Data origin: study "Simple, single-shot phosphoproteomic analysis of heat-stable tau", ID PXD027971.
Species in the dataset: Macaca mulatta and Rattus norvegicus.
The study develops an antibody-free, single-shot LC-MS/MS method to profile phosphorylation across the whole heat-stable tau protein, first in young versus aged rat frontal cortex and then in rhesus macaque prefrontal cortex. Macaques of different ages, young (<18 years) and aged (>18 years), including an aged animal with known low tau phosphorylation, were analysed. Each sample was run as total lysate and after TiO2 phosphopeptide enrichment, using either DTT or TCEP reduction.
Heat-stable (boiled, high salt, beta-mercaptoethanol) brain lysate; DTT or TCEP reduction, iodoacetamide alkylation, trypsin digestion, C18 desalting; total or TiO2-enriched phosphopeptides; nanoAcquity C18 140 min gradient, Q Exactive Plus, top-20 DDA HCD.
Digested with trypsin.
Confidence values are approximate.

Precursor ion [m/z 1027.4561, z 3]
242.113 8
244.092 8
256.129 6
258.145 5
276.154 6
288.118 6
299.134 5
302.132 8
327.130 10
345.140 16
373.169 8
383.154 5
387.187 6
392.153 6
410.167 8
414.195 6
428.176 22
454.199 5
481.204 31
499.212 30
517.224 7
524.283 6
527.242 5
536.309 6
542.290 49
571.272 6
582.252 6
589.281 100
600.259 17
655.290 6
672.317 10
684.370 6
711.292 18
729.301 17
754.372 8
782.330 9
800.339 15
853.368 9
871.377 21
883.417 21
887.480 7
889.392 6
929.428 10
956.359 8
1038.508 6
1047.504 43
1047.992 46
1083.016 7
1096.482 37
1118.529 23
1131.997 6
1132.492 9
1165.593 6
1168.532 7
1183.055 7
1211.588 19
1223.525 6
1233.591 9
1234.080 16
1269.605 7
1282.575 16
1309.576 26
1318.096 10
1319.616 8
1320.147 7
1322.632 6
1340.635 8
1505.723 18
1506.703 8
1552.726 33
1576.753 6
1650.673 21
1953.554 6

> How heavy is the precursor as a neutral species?
Subtract 1.00728 from the m/z and multiply the result by 3: 3079.346 Da.

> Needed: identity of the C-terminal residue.
The residue is lysine (K).

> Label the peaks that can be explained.
276.154 y2+
589.281 y5+
956.359 y8+
1309.576 y12+
655.290 y12++
1650.673 y15+
1096.482 y21++
1131.997 y22++
1282.575 y25++
1318.096 y26++
244.092 b3+
345.140 b4+
517.224 b6+
889.392 b10+
258.145 y2-H2O+
387.187 y3-H2O+
571.272 y5-H2O+
672.317 y6-H3PO4+
929.428 y9-H3PO4+
1211.588 y12-H3PO4+
1340.635 y13-H3PO4+
711.292 y13-NH3++
1552.726 y15-H3PO4+
1047.504 y21-H3PO4++
1118.529 y23-H3PO4++
1183.055 y24-H3PO4++
1223.525 y24-NH3++
1233.591 y25-H3PO4++
1319.616 y27-H3PO4++
327.130 b4-H2O+
428.176 b5-H2O+
499.212 b6-H2O+
600.259 b7-H2O+
729.301 b8-H2O+
800.339 b9-H2O+
871.377 b10-H2O+
1083.016 b24-NH3++
288.118 internal-EGT
302.132 internal-ATE
373.169 internal-ATEA
414.195 internal-PATGS
542.290 internal-PATGSK
1132.492 y22++ iso1

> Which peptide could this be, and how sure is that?
GEGTTATEAAPATGSKPDEPGKAGET[Phospho]PSEEK
Estimated confidence: 0.98